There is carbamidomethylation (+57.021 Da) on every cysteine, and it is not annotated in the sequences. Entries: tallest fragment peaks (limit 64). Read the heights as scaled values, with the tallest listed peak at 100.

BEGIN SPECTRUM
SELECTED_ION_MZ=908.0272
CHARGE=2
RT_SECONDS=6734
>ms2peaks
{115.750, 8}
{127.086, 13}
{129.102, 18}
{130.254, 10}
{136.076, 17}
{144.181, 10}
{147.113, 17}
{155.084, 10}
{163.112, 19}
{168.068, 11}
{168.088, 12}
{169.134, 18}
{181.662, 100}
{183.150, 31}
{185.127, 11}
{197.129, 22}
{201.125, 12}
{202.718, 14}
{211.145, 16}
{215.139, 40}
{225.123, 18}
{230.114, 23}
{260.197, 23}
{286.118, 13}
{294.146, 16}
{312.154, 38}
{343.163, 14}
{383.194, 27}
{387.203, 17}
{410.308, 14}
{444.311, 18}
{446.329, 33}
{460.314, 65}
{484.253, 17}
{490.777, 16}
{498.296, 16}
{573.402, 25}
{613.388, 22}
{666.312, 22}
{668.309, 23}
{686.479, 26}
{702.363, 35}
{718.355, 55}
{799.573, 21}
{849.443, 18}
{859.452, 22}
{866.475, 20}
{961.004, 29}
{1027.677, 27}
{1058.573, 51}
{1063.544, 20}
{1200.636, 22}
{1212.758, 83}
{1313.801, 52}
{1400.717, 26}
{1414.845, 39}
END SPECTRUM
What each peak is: 129.10: y1-18, 147.11: y1, 215.14: a2, 225.12: b2-18, 260.20: y2, 312.15: b3-18, 383.19: b4-18, 460.31: y4, 573.40: y5, 686.48: y6, 799.57: y7, 1027.68: y9, 1212.76: y11, 1313.80: y12, 1414.85: y13
Top candidate: ELSATTGQDLLLITVLK
Assignment confidence: 0.99
Modified residues: none | Monoisotopic mass: 1814.0401 Da | Mass error: -0.1 ppm | Share of listed intensity explained: 37% | Protein: Hypoxanthine-guanine phosphoribosyltransferase (hpt, P9WHQ9) | Taxon: Mycobacterium tuberculosis | Precursor neutral mass: 1814.040 Da | Stretches of unproven order: E1-A4, G7-Q8, D9-L10, T14-V15

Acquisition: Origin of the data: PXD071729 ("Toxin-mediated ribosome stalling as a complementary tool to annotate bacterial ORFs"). Organism(s): Mycobacterium tuberculosis H37Rv. Protease: trypsin. Acquisition was done on Orbitrap Eclipse.